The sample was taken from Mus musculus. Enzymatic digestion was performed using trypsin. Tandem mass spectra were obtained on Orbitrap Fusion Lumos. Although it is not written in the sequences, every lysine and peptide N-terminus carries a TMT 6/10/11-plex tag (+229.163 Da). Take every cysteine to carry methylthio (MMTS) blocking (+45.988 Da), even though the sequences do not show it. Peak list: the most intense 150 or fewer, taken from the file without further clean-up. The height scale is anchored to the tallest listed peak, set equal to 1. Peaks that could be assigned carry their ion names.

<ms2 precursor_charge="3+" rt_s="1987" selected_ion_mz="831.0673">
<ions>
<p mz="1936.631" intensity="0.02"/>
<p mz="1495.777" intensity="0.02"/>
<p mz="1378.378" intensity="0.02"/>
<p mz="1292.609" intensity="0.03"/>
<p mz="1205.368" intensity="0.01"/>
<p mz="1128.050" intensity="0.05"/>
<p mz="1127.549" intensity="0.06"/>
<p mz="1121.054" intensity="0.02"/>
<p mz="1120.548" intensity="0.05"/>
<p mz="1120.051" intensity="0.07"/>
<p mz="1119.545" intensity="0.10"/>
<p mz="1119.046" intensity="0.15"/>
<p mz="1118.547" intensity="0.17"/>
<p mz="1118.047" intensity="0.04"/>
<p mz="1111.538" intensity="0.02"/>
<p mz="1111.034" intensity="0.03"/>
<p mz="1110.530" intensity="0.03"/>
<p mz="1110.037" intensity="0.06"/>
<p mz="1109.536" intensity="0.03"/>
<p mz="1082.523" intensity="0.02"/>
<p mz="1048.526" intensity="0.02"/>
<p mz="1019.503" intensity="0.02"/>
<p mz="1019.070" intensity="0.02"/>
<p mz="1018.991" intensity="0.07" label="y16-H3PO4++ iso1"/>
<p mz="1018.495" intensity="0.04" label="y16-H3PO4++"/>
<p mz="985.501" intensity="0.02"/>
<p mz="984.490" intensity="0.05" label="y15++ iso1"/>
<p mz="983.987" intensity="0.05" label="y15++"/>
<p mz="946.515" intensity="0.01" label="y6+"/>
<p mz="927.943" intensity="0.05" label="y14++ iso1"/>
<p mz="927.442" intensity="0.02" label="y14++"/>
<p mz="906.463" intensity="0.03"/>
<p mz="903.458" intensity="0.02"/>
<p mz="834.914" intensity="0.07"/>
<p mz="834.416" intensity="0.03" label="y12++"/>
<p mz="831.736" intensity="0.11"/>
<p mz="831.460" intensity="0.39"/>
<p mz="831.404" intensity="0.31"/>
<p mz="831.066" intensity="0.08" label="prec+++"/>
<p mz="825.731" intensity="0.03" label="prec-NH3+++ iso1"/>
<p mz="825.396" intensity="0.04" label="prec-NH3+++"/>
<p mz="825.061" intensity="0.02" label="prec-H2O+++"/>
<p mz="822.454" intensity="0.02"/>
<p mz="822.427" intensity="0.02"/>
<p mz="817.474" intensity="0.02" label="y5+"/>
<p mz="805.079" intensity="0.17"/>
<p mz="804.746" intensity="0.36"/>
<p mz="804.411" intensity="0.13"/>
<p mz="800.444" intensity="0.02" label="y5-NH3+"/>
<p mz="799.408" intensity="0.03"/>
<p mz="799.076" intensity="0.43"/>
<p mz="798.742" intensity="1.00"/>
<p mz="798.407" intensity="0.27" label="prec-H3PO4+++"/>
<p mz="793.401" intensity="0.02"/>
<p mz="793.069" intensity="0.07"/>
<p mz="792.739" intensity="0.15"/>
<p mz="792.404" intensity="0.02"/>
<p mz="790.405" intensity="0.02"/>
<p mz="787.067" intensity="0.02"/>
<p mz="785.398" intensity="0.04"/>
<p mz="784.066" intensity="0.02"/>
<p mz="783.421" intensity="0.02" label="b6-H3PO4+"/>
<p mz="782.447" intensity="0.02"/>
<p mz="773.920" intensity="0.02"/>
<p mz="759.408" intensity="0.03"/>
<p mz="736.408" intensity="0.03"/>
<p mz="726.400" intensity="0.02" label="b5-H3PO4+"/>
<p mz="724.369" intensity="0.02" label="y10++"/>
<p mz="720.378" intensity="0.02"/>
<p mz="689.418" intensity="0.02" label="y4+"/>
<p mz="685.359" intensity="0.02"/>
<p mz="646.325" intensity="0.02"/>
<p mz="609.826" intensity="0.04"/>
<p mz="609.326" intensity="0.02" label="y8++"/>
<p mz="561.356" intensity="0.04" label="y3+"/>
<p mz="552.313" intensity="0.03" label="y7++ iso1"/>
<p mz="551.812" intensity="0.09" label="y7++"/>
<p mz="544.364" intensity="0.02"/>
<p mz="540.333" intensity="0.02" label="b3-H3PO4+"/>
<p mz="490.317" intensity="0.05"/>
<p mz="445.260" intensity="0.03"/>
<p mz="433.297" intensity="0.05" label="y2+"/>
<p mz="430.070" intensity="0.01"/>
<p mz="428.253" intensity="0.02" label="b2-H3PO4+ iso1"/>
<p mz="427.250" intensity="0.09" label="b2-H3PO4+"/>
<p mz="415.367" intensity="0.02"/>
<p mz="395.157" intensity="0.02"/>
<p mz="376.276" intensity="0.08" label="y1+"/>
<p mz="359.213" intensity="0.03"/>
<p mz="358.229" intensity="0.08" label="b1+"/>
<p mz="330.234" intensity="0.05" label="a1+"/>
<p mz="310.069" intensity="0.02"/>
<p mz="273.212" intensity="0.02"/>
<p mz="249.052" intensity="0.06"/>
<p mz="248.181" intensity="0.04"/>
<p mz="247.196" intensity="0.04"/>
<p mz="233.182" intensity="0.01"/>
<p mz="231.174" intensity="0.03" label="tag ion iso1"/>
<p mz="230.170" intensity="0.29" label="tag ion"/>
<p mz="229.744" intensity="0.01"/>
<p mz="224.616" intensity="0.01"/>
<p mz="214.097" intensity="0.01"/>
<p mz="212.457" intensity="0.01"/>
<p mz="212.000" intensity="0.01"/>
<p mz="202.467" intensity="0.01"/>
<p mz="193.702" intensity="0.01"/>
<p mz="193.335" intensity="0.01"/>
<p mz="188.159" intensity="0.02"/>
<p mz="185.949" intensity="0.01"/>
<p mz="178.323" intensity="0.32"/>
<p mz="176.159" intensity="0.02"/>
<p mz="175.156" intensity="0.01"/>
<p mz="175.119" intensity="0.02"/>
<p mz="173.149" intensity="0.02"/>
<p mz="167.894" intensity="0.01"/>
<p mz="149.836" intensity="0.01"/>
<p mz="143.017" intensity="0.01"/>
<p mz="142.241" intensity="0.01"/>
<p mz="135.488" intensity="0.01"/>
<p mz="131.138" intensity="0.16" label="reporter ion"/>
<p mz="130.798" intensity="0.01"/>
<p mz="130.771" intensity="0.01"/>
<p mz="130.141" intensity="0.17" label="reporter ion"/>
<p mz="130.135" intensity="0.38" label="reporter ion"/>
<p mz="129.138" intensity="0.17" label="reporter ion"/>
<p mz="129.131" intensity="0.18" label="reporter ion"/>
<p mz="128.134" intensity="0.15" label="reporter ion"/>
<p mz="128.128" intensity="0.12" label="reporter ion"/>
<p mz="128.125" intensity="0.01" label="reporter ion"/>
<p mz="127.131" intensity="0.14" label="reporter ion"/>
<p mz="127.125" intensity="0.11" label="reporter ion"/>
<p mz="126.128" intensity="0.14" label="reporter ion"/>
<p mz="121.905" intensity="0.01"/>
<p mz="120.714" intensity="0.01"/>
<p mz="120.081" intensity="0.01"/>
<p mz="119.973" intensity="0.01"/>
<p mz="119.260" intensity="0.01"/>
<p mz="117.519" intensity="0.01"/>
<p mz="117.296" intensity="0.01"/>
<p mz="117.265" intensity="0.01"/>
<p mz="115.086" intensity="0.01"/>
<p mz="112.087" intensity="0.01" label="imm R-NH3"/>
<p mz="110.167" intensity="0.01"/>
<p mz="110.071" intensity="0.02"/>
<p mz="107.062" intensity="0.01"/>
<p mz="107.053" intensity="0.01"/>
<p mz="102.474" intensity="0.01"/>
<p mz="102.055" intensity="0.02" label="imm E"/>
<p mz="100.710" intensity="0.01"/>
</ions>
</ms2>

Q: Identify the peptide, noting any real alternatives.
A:
* QS[+79.9663]LGEGYTEDREQQQGK, 99%

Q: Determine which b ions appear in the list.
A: b1.

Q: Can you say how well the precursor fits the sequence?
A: Calculated m/z: 831.0671; error: +0.3 ppm.

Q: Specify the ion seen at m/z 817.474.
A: Identity of m/z 817.474: y5+ - the last 5 residues (QQQGK), charge 1+.